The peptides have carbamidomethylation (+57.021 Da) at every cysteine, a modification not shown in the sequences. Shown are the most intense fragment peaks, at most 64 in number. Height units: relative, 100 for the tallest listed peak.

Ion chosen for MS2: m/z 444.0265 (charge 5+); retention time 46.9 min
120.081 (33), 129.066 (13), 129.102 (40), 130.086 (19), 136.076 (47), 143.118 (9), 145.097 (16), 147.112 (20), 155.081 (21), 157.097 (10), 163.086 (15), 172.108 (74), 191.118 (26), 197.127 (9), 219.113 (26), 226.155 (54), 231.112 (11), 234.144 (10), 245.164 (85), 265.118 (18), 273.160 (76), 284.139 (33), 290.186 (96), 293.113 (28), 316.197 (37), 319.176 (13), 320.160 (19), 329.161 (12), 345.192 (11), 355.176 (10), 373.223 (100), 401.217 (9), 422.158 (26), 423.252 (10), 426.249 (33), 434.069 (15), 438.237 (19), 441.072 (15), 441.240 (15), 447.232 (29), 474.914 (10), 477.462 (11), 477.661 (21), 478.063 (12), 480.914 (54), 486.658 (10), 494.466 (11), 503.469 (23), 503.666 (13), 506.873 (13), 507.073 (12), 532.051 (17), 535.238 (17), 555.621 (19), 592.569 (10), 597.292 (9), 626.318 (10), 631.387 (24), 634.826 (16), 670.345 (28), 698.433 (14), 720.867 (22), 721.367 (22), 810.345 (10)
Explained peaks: y1 +K = 147.112, y5 = 631.387, y5^2 = 316.197, y11^2 = 634.826, y12^2 +A = 670.345, y12^3 = 447.232, y13^2 +T = 720.867, y13^3 = 480.914, b2 +YE = 293.113, b3 +E = 422.158, b4 +L = 535.238, y1-H2O = 129.102, y1-NH3 = 130.086, y11-NH3^2 = 626.318, a2 = 265.118, imm(Y) = 136.076, y13^2 M+1 = 721.367
Proposed peptide: YEELQITAGRHGDDLRNTK, probability 0.90
Elemental formula: C93H150N30O33
Theoretical neutral mass: 2215.0982 Da
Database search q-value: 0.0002
Protein match: Keratin, type II cytoskeletal 6B (KRT6B, P04259)
Location: 360-378
Organism: Homo sapiens
Observed mass: 2215.096 Da

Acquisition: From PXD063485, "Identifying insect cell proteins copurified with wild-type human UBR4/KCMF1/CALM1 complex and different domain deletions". Sample source (organism): Trichoplusia ni. Conditions of this sample: strain: High Five cells; material: purified recombinant human UBR4/KCMF1/CALM1 complex with copurified insect proteins; extract: HisTrap affinity and size-exclusion purification. The proteins had been digested by trypsin. Fragmentation was carried out by HCD, with Orbitrap Exploris 480 as the instrument.